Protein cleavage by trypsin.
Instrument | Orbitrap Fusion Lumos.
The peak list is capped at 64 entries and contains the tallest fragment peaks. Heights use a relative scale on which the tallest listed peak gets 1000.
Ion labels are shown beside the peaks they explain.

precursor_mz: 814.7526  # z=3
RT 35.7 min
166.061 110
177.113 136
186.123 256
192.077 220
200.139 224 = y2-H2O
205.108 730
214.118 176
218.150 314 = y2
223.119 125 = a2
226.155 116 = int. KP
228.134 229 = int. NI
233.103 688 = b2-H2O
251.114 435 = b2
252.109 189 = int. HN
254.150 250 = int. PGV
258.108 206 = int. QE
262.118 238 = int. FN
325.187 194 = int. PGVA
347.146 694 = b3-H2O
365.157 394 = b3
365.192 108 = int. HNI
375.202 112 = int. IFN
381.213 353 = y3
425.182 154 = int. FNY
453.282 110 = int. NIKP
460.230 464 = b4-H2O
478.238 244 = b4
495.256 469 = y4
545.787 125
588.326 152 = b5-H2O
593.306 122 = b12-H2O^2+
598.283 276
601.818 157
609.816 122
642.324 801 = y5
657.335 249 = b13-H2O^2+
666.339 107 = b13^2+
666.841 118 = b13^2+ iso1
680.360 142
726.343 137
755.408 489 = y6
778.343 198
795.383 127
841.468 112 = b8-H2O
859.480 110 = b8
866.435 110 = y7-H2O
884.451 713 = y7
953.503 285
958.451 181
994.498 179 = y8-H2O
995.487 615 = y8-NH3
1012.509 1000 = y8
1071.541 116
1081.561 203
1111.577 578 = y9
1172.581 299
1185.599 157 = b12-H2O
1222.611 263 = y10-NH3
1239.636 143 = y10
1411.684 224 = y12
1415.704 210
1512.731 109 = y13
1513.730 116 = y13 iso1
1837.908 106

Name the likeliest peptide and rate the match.
* (+42.01)-AHNIKPGVATGDQVQEIFNYAK, 99%

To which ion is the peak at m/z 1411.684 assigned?
The peak at m/z 1411.684 comes from y12, that is, the last 12 residues (GDQVQEIFNYAK), charge 1+.

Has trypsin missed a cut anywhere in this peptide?
There are none.

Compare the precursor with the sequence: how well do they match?
+0.8 ppm, based on a calculated m/z of 814.7519.